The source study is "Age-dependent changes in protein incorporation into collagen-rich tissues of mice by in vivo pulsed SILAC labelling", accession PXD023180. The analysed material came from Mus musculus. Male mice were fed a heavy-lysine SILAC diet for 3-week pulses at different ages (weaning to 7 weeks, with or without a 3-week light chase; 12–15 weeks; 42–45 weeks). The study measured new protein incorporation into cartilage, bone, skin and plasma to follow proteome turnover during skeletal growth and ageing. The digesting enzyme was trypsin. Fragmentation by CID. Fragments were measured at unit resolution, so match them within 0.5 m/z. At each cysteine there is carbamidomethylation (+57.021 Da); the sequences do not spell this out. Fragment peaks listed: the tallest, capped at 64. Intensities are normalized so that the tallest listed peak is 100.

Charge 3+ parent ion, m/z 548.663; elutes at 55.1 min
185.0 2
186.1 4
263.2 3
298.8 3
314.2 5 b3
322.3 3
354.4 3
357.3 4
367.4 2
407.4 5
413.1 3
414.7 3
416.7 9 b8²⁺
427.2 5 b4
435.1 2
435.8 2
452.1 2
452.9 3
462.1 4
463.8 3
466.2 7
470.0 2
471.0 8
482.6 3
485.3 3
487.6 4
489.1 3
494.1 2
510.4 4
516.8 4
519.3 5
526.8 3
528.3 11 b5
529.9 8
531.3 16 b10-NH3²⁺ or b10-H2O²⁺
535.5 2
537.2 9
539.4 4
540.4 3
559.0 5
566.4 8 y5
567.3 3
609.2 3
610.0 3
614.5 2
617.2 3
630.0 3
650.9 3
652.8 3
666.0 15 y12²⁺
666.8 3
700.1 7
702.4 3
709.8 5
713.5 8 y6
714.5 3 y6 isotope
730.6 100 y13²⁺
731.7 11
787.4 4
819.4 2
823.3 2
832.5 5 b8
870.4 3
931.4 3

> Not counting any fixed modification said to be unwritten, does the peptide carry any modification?
Yes. To be listed: a heavy SILAC label on K8 and a heavy SILAC label on K15.

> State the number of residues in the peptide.
The peptide is 15 residues long.

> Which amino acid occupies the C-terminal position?
Lysine, symbol K.

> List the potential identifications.
ALELTGLK(+6)VFGNEIK(+6) (almost certain)

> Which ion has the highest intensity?
m/z 730.6 is due to y13²⁺, that is, the last 13 residues (ELTGLKVFGNEIK), charge 2+.

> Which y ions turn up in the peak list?
y5, y6, y12 and y13.

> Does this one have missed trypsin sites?
No site was missed.